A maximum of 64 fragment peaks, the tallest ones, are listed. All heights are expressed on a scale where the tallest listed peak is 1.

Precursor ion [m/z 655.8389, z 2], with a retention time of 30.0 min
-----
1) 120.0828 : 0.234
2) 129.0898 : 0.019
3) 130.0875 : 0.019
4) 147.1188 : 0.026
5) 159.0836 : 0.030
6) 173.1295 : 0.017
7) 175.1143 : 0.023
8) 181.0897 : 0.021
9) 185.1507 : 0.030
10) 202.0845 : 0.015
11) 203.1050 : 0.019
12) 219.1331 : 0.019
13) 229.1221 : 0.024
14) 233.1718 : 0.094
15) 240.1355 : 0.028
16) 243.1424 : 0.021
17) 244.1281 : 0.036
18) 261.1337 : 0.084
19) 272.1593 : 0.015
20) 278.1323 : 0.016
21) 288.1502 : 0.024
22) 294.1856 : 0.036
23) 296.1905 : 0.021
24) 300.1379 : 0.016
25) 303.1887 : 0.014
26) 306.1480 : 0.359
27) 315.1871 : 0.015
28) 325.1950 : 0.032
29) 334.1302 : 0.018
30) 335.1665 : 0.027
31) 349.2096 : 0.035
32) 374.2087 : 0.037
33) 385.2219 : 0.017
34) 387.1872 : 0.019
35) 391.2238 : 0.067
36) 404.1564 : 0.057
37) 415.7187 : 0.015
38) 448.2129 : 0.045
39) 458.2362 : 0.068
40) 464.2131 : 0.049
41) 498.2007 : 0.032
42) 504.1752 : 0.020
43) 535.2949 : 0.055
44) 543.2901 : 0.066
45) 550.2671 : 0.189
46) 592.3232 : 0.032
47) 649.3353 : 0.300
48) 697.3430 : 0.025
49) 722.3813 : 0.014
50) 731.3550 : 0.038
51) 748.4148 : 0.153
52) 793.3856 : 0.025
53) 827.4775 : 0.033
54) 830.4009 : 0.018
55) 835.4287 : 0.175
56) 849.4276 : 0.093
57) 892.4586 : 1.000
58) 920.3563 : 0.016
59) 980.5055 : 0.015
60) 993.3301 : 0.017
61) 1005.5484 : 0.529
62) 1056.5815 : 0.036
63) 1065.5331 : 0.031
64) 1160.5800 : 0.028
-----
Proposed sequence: TGFLGSVVSNMAK (prob. 99%)
Molecular formula: C57H95N15O18S; Calculated mass: 1309.6700 Da; Precursor neutral mass: 1309.663 Da
Peak labels:
-----
1) 120.0828 : 0.234 [imm F]
2) 129.0898 : 0.019 [?]
3) 130.0875 : 0.019 [y1-NH3]
4) 147.1188 : 0.026 [?]
5) 159.0836 : 0.030 [?]
6) 173.1295 : 0.017 [?]
7) 175.1143 : 0.023 [?]
8) 181.0897 : 0.021 [?]
9) 185.1507 : 0.030 [?]
10) 202.0845 : 0.015 [internal SN]
11) 203.1050 : 0.019 [?]
12) 219.1331 : 0.019 [?]
13) 229.1221 : 0.024 [?]
14) 233.1718 : 0.094 [?]
15) 240.1355 : 0.028 [?]
16) 243.1424 : 0.021 [?]
17) 244.1281 : 0.036 [internal GSV]
18) 261.1337 : 0.084 [?]
19) 272.1593 : 0.015 [?]
20) 278.1323 : 0.016 [?]
21) 288.1502 : 0.024 [?]
22) 294.1856 : 0.036 [?]
23) 296.1905 : 0.021 [?]
24) 300.1379 : 0.016 [?]
25) 303.1887 : 0.014 [?]
26) 306.1480 : 0.359 [b3]
27) 315.1871 : 0.015 [?]
28) 325.1950 : 0.032 [?]
29) 334.1302 : 0.018 [?]
30) 335.1665 : 0.027 [?]
31) 349.2096 : 0.035 [?]
32) 374.2087 : 0.037 [?]
33) 385.2219 : 0.017 [?]
34) 387.1872 : 0.019 [?]
35) 391.2238 : 0.067 [?]
36) 404.1564 : 0.057 [internal SNMA]
37) 415.7187 : 0.015 [?]
38) 448.2129 : 0.045 [?]
39) 458.2362 : 0.068 [b5-H2O]
40) 464.2131 : 0.049 [?]
41) 498.2007 : 0.032 [?]
42) 504.1752 : 0.020 [?]
43) 535.2949 : 0.055 [?]
44) 543.2901 : 0.066 [?]
45) 550.2671 : 0.189 [y5]
46) 592.3232 : 0.032 [?]
47) 649.3353 : 0.300 [y6]
48) 697.3430 : 0.025 [?]
49) 722.3813 : 0.014 [?]
50) 731.3550 : 0.038 [y7-NH3]
51) 748.4148 : 0.153 [y7]
52) 793.3856 : 0.025 [?]
53) 827.4775 : 0.033 [?]
54) 830.4009 : 0.018 [?]
55) 835.4287 : 0.175 [y8]
56) 849.4276 : 0.093 [?]
57) 892.4586 : 1.000 [y9]
58) 920.3563 : 0.016 [?]
59) 980.5055 : 0.015 [?]
60) 993.3301 : 0.017 [?]
61) 1005.5484 : 0.529 [y10]
62) 1056.5815 : 0.036 [?]
63) 1065.5331 : 0.031 [?]
64) 1160.5800 : 0.028 [?]
-----

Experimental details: Sample conditions: organism: Acanthamoeba castellanii; material: trophozoite cells; method: SDS-PAGE gel bands, nanoESI LC-MS/MS. Protease for the digest: trypsin.